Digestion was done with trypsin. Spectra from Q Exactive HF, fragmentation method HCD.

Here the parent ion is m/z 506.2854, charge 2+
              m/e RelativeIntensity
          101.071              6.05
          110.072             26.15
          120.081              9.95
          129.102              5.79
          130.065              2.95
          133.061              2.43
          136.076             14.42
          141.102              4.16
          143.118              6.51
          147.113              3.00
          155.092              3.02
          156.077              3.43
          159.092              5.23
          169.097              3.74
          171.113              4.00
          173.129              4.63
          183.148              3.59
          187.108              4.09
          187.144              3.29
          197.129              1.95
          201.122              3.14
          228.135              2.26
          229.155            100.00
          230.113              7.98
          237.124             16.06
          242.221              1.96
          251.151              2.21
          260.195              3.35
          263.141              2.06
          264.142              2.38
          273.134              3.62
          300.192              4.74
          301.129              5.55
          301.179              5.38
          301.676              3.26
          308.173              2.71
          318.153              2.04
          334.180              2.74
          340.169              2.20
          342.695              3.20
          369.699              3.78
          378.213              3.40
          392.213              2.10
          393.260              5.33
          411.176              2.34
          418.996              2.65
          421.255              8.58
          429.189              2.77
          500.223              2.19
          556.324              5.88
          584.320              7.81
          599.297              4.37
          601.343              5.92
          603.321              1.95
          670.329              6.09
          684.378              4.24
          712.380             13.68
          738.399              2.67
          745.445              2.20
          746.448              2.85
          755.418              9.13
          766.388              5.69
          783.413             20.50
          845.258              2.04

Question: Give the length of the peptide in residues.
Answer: 9 residues long.

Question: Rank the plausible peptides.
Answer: LGLHYQAPL, probable, 95%

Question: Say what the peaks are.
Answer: 229.155 -> y2 +PL; 300.192 -> y3 +A; 171.113 -> b2 +LG; 421.255 -> b4 +LH; 584.320 -> b5 +Y; 712.380 -> b6 +Q; 783.413 -> b7 +A; 392.213 -> b7^2; 766.388 -> b7-NH3; 143.118 -> a2; 393.260 -> a4; 556.324 -> a5; 684.378 -> a6; 755.418 -> a7; 141.102 -> internal-AP-CO; 169.097 -> internal-AP; 251.151 -> internal-LH; 273.134 -> internal-HY-CO; 301.129 -> internal-HY; 308.173 -> internal-GLH; 429.189 -> internal-HYQ; 500.223 -> internal-HYQA; 101.071 -> Imm-Q; 110.072 -> Imm-H; 136.076 -> Imm-Y

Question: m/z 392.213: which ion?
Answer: Ion: b7^2. m/z: 392.213. Corresponds to the first 7 residues (LGLHYQA), charge 2+.

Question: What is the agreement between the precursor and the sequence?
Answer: Referenced to the computed m/z of 506.2847, the error is +1.3 ppm.

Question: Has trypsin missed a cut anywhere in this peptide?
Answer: Zero missed sites.